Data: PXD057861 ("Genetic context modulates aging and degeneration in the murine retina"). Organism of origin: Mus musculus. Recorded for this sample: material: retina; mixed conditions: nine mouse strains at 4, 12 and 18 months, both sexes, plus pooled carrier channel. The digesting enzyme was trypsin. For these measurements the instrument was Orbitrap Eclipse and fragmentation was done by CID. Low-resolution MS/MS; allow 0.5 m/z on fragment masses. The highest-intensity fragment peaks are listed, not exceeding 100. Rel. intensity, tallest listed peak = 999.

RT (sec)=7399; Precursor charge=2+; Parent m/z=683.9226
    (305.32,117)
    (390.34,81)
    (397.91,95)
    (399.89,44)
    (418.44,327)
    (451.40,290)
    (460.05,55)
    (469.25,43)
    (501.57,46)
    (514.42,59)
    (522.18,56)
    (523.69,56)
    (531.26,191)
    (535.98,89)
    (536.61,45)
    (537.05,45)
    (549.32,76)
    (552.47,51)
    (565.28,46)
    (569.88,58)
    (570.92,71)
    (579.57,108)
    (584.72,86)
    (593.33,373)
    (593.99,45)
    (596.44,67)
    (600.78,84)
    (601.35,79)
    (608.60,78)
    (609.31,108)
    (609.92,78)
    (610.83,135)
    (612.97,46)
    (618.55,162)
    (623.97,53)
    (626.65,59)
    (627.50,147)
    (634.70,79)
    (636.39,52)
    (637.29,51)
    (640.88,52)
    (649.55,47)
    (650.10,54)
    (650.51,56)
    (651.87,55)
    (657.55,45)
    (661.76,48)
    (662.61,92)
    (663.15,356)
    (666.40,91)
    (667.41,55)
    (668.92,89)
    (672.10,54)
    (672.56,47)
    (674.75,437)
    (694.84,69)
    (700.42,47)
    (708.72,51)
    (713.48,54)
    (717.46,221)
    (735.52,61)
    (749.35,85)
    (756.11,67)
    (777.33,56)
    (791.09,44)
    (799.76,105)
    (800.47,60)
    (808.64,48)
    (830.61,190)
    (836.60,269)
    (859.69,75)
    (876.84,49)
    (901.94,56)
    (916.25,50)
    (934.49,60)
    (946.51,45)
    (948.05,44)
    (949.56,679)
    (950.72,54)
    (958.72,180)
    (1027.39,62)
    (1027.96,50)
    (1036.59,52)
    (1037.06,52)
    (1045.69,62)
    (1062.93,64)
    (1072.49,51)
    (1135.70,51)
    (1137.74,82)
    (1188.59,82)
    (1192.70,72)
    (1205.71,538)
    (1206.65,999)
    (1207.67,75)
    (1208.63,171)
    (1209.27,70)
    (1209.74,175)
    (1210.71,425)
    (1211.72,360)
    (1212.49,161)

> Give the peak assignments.
650.51 [y5+], 749.35 [y6+ +V], 836.60 [y7+ +S], 949.56 [y8+ +L], 418.44 [b1+ +[TMTpro]-I], 531.26 [b2+ +L], 618.55 [b3+ +S], 717.46 [b4+ +V], 830.61 [b5+ +L], 958.72 [b6+ +Q], 1045.69 [b7+ +S], 1192.70 [b8+ +F], 305.32 [y2-NH3+], 390.34 [a1+], 674.75 [precursor-H2O++], 950.72 [y8+ iso1]

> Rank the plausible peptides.
[TMTpro]-ILSVLQSFR
Match confidence: near certain, 99%
Could also be: n/a

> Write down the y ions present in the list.
y5, y6, y7 and y8.

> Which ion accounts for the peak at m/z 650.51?
Assignment for m/z 650.51: y5+, i.e. the last 5 residues (LQSFR), charge 1+.

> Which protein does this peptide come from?
Kelch repeat and BTB domain-containing protein 3 (Kbtbd3, Q8BHI4), residues 34 to 42.

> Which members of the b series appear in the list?
b1, b2, b3, b4, b5, b6, b7 and b8.